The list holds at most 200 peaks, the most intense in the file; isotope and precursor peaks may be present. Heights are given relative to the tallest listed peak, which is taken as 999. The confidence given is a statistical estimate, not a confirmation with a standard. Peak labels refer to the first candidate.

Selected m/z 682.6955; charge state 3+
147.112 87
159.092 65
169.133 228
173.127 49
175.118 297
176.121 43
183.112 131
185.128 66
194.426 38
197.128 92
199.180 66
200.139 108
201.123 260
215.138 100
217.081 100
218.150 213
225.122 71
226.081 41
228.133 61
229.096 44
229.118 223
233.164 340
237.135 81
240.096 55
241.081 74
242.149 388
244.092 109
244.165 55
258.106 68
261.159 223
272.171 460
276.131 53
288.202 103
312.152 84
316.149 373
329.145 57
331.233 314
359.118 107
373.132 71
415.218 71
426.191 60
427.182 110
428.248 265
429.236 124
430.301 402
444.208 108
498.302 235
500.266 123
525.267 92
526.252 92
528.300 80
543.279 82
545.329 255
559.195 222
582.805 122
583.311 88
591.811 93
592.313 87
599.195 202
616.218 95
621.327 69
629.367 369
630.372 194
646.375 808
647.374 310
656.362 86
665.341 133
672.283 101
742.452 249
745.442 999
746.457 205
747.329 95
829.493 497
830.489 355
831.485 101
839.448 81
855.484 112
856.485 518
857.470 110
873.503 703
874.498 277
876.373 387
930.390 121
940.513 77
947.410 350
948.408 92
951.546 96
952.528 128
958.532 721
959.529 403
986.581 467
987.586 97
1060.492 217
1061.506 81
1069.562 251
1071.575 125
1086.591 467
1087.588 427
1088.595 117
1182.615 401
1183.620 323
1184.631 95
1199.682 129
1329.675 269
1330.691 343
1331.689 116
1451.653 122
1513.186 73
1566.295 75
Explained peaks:
| m/z | ion |
|---|---|
| 147.112 | y1 |
| 218.150 | y2 |
| 331.233 | y3 |
| 430.301 | y4 |
| 545.329 | y5 |
| 646.375 | y6 |
| 745.442 | y7 |
| 873.503 | y8 |
| 986.581 | y9 |
| 261.159 | b2 |
| 747.329 | b6 |
| 876.373 | b7 |
| 947.410 | b8 |
| 1060.492 | b9 |
| 200.139 | y2-H2O |
| 201.123 | y2-NH3 |
| 528.300 | y5-NH3 |
| 855.484 | y8-H2O |
| 428.248 | y8-H2O^2 |
| 930.390 | b8-NH3 |
| 233.164 | a2 |
| 316.149 | VTD internal |
| 329.145 | QEA internal |
| 359.118 | QDD internal |
| 373.132 | DQE internal |
| 415.218 | VTDV internal |
| 429.236 | TDVL internal |
| 444.208 | QVTD internal |
| 647.374 | y6 13C |
| 948.408 | b8 13C |
| 987.586 | y9 13C |
Shortlist:
1) LFQDDQEALLQVTDVLAK - firm
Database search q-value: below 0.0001
Observed mass: 2045.065 Da
Stretches of unproven order: L1-F2, Q3-Q6

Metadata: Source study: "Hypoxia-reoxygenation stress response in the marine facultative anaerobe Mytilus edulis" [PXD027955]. Organism(s): Mytilus edulis. Recorded for this sample: material: digestive gland mitochondria; extract: phosphoprotein enrichment; treatment: normoxic control. Proteins were subjected to digestion with trypsin. The experiment used Q Exactive as its mass spectrometer.